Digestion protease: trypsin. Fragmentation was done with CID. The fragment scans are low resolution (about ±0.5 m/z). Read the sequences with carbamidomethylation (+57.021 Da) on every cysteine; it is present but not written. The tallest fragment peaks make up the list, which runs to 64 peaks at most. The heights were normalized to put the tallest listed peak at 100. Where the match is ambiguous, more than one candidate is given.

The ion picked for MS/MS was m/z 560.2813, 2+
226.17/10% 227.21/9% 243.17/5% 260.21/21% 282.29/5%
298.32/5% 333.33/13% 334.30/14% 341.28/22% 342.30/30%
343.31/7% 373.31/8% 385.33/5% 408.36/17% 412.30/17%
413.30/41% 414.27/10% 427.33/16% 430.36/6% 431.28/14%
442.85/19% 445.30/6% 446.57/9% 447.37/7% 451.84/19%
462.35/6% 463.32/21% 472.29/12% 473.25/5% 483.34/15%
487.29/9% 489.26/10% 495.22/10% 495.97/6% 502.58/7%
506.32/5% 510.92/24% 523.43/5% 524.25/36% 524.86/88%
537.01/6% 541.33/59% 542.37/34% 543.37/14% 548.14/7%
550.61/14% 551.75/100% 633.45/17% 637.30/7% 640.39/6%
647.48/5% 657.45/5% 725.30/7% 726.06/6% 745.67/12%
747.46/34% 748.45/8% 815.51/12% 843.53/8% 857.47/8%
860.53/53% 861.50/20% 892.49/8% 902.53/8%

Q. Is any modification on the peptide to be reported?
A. Negative.

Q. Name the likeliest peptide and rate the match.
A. VCLNGINSSR (prob. 98%)

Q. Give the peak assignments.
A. 243.17 [b2-17], 260.21 [b2], 373.31 [b3], 445.30 [y4-18], 463.32 [y4], 487.29 [b4], 510.92 [y9(2+)], 551.75 [prec-18(2+)], 633.45 [y6], 640.39 [b6-17], 657.45 [b6], 747.46 [y7], 748.45 [y7 13C], 843.53 [y8-17], 860.53 [y8], 861.50 [y8 13C]

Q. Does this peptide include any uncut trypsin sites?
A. None were missed.

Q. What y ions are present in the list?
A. y4, y6, y7, y8 and y9.

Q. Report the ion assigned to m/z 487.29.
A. The m/z 487.29 peak is b4, meaning the first 4 residues (VCLN), charge 1+.

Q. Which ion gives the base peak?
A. mz=551.75; ion=prec-18(2+); description=the whole peptide after loss of water